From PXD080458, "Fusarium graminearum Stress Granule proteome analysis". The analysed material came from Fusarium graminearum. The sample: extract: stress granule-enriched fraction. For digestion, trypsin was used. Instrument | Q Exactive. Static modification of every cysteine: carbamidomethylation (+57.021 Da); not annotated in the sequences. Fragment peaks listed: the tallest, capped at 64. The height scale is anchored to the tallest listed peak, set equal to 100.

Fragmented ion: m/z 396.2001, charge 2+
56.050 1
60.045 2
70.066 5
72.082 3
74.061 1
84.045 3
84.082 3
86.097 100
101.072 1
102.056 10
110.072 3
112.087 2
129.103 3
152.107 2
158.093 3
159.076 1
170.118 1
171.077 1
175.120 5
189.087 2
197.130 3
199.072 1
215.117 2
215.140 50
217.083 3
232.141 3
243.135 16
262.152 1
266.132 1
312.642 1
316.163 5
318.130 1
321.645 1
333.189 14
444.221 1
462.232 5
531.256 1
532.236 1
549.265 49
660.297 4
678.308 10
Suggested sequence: LESETGR (0.99)
PTMs: none
Monoisotopic mass: 790.3821 Da
Bond coverage: 6 of 6
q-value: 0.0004
Protein: Large ribosomal subunit protein mL44 (FUG_LOCUS511907, A0A2H3HRB0)
Location: 302-308
Organism: Gibberella zeae
Stretches of unproven order: none
Marked peaks:
L/I immonium: 86.097
a2+: 215.140
y5+: 549.265
b2+: 243.135
y3+: 333.189
E immonium: 102.056
y6+: 678.308
y1+: 175.120
y4+: 462.232
y3-NH3+: 316.163
y6-H2O+: 660.297
y2+: 232.141
int. ES: 217.083
E-H2O immonium: 84.045
y1-NH3+: 158.093
S immonium: 60.045
y2-NH3+: 215.117
R-NH3 immonium: 112.087
int. ES-CO: 189.087
y5-H2O+: 531.256
T immonium: 74.061
y4-H2O+: 444.221
y5-H2O++: 266.132
y5-NH3+: 532.236
int. ES-H2O: 199.072
int. TG: 159.076
int. SET: 318.130